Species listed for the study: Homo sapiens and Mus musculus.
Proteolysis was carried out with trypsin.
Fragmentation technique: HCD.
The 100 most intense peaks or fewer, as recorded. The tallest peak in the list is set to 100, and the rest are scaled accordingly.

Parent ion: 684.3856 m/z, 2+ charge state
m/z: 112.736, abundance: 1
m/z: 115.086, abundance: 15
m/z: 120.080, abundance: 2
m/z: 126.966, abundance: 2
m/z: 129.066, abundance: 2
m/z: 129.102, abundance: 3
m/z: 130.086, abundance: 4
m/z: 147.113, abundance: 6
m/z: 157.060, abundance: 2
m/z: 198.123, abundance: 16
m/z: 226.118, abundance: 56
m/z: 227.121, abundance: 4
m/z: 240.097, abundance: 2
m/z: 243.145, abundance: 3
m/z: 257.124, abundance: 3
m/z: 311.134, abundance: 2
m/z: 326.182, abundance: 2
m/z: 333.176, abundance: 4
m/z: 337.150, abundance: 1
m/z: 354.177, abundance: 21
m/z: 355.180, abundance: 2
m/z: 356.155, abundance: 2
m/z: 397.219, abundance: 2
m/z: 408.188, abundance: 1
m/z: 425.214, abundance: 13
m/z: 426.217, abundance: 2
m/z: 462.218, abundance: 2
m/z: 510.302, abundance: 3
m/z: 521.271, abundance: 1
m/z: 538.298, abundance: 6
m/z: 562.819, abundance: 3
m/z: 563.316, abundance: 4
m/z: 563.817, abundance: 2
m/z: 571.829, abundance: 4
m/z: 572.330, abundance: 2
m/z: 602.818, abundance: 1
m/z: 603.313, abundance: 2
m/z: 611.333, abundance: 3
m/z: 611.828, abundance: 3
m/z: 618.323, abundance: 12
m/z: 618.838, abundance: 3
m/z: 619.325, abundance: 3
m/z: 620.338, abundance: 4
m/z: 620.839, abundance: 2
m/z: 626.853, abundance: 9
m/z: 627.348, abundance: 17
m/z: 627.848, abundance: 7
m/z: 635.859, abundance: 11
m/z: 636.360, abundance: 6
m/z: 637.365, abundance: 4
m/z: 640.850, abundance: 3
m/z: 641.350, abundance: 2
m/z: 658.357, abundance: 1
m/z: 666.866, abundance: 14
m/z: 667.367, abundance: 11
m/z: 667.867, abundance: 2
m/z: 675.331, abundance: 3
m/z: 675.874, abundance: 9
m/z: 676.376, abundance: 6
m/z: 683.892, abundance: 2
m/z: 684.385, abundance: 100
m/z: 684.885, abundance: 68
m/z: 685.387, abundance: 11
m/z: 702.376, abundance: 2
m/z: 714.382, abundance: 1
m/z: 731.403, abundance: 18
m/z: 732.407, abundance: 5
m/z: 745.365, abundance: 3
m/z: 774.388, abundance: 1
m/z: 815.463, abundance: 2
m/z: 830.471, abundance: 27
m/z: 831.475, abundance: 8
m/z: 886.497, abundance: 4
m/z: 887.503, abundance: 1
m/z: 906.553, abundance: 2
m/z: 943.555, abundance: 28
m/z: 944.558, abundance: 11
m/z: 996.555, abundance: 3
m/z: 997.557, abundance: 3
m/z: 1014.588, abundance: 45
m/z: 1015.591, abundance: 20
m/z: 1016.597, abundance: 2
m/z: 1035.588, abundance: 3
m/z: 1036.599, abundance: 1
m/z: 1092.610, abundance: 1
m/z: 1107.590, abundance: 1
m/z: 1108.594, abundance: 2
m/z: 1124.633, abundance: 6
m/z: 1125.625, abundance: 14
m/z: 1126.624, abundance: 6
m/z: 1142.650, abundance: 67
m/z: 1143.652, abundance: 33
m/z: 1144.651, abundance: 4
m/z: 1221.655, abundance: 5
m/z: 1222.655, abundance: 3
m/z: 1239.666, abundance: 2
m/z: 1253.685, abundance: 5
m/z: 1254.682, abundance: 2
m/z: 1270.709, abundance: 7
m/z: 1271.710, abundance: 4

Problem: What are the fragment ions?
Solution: [(129.102, "y1-H2O"), (130.086, "y1-NH3"), (147.113, "y1"), (198.123, "a2"), (226.118, "b2"), (227.121, "b2 isotope"), (257.124, "int. QQ"), (326.182, "a3"), (333.176, "y3"), (337.150, "b3-NH3"), (354.177, "b3"), (355.180, "b3 isotope"), (397.219, "a4"), (408.188, "b4-NH3"), (425.214, "b4"), (426.217, "b4 isotope"), (462.218, "y4"), (510.302, "a5"), (521.271, "b5-NH3"), (538.298, "b5"), (562.819, "y10-H2O(2+)"), (563.316, "y10-NH3(2+)"), (563.817, "y10-NH3(2+) isotope"), (571.829, "y10(2+)"), (572.330, "y10(2+) isotope"), (602.818, "b11-NH3(2+)"), (611.333, "b11(2+)"), (618.323, "y5"), (619.325, "y5 isotope"), (620.338, "b6-NH3"), (626.853, "y11-H2O(2+)"), (627.348, "y11-NH3(2+)"), (627.848, "y11-NH3(2+) isotope"), (635.859, "y11(2+)"), (636.360, "y11(2+) isotope"), (675.874, "prec-NH3(2+)"), (676.376, "prec-NH3(2+) isotope"), (684.385, "prec(2+)"), (684.885, "prec(2+) isotope"), (685.387, "prec(2+) 2nd isotope"), (714.382, "y6-NH3"), (731.403, "y6"), (732.407, "y6 isotope"), (830.471, "y7"), (831.475, "y7 isotope"), (906.553, "b8"), (943.555, "y8"), (944.558, "y8 isotope"), (997.557, "y9-NH3"), (1014.588, "y9"), (1015.591, "y9 isotope"), (1016.597, "y9 2nd isotope"), (1035.588, "b9"), (1036.599, "b9 isotope"), (1092.610, "b10"), (1124.633, "y10-H2O"), (1125.625, "y10-NH3"), (1126.624, "y10-NH3 isotope"), (1142.650, "y10"), (1143.652, "y10 isotope"), (1144.651, "y10 2nd isotope"), (1221.655, "b11"), (1222.655, "b11 isotope"), (1253.685, "y11-NH3"), (1254.682, "y11-NH3 isotope"), (1270.709, "y11"), (1271.710, "y11 isotope")]

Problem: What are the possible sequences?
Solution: PQQALVIREGEK
Reliability: almost certain, 99%
Also possible: nothing close

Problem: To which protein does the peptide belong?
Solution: Sodium/potassium-transporting ATPase subunit alpha-2 (ATP1A2, P50993, Homo sapiens), residues 164 to 175; the same sequence is also encoded elsewhere (other genes: 3).

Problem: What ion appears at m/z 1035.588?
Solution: Peak at m/z 1035.588, assigned b9: the first 9 residues (PQQALVIRE), charge 1+.

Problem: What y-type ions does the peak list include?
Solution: y1, y3, y4, y5, y6, y7, y8, y9, y10 and y11.

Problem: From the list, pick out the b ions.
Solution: b2, b3, b4, b5, b8, b9, b10 and b11.